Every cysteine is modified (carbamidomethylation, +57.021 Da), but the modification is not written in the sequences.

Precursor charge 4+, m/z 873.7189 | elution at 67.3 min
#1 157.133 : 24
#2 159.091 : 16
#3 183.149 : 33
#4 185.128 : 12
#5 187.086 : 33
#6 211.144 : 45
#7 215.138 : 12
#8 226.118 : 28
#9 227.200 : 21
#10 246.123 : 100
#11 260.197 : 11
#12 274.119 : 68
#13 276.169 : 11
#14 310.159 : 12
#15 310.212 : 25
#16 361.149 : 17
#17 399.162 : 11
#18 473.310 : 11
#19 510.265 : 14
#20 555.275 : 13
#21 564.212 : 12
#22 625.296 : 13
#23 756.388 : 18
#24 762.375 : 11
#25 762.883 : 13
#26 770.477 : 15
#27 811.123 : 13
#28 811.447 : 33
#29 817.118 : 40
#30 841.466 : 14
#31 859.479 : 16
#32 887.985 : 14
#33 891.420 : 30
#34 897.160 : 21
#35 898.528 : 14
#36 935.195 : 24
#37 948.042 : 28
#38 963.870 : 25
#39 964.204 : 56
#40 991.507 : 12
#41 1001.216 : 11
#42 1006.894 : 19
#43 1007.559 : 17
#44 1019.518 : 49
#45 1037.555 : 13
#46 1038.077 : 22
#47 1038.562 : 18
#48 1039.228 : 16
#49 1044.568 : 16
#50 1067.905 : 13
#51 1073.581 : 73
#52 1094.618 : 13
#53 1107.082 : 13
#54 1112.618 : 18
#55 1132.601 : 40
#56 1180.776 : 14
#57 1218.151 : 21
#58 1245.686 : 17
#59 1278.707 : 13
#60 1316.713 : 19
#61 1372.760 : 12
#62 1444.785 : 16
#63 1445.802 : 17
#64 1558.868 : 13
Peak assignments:
y7	762.375
y8 +E	891.420
y9 +K	1019.518
y9^2+	510.265
y10 +I	1132.601
y11 +L	1245.686
y12 +A	1316.713
y13 +Q	1444.785
y22^3+	859.479
y23^3+ +L	897.160
y25^3+ +SI	963.870
y27^3+ +NQ	1044.568
y28^3+ +S	1073.581
b2 +SW	274.119
b3 +S	361.149
b13-NH3^2+	756.388
a2	246.123
Imm-W	159.091
y25^3+ iso1	964.204
Plausible peptides:
1. SWSNQSILTRQQVMFKLQALIKENMGELAK (probable)
Modifications: none
Calculated mass: 3490.8429 Da
Mass error: +1.0 ppm
Cleavages seen: 12 of 29
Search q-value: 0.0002
Observed mass: 3490.846 Da

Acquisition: The sample derives from Drosophila melanogaster. Ovaries lysed in SDS, acetone precipitated, urea denatured, reduced, alkylated, trypsin digested; biotinylated peptides enriched on streptavidin beads and eluted with acetonitrile/TFA; label-free LC-MS/MS on Orbitrap Eclipse. Sample details: material: ovary; extract: streptavidin-enriched biotinylated peptides. Proteins were subjected to digestion with trypsin. Mass spectrometer Orbitrap Eclipse, fragmentation HCD.